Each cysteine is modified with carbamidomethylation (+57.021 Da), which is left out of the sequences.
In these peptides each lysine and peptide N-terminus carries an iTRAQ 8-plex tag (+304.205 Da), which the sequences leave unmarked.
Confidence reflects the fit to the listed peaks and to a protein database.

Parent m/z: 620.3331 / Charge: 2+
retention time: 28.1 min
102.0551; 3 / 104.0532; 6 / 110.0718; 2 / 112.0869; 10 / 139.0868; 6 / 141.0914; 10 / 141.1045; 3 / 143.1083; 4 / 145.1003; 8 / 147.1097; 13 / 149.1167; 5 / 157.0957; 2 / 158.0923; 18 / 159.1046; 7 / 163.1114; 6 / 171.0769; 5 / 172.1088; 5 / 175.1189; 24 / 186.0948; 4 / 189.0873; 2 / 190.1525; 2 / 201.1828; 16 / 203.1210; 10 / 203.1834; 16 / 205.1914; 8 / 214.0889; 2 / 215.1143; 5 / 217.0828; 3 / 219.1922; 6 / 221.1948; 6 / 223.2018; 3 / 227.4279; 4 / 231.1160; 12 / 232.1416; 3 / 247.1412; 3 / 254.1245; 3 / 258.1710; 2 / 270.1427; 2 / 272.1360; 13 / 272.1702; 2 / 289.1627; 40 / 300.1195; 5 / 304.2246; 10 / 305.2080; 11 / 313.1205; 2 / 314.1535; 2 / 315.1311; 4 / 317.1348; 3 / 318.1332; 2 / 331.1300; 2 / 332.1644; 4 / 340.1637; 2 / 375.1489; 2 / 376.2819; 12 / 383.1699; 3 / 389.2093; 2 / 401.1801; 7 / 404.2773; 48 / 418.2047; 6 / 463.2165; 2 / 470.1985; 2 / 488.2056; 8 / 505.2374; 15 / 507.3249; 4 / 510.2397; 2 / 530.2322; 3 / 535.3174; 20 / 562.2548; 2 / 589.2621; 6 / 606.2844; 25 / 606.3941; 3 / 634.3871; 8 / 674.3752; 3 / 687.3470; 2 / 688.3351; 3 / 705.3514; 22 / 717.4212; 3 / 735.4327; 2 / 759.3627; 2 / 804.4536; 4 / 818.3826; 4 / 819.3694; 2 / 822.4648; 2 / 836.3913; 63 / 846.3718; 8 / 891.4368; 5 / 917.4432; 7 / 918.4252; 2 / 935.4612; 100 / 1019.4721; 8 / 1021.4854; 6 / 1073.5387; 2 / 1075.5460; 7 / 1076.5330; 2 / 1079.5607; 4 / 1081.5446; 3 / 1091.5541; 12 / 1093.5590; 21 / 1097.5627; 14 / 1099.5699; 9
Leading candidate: VMVTSEGGR, probability 0.99
Modified residues: only the fixed ones | Chemical formula: C44[13C]7H90N15[15N]O17S | Monoisotopic mass: 1238.6596 Da | Precursor mass error: -6.4 ppm
Fragment assignments: 102.0551 = imm. E, 104.0532 = imm. M, 112.0869 = imm. R-NH3, 158.0923 = y1-NH3, 171.0769 = int(TS-H2O), 175.1189 = y1, 189.0873 = int(TS), 203.1210 = int(MV-CO), 215.1143 = y2-NH3, 217.0828 = int(SE), 231.1160 = int(MV), 232.1416 = y2, 272.1360 = y3-NH3, 289.1627 = y3, 314.1535 = int(MVT-H2O), 332.1644 = int(MVT), 375.1489 = int(TSEG), 376.2819 = a1, 401.1801 = y4-NH3, 404.2773 = b1, 418.2047 = y4, 488.2056 = y5-NH3, 505.2374 = y5, 507.3249 = a2, 535.3174 = b2, 589.2621 = y6-NH3, 606.2844 = y6, 606.3941 = a3, 634.3871 = b3, 687.3470 = y7-H2O, 688.3351 = y7-NH3, 705.3514 = y7, 717.4212 = b4-H2O, 735.4327 = b4, 804.4536 = b5-H2O, 818.3826 = y8-H2O, 819.3694 = y8-NH3, 822.4648 = b5, 836.3913 = y8

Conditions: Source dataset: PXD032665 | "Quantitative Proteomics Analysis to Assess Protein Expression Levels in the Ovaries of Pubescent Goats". The biological material was derived from Capra hircus. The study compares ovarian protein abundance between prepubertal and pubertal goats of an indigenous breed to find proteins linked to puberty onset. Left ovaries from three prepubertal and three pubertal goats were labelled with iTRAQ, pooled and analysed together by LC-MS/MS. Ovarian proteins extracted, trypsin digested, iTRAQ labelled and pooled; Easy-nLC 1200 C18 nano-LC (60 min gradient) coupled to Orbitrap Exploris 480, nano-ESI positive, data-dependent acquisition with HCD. Recorded for this sample: strain: Anhui white goat; material: ovary; itraq mix: prepubertal and pubertal ovaries. For digestion, trypsin was used.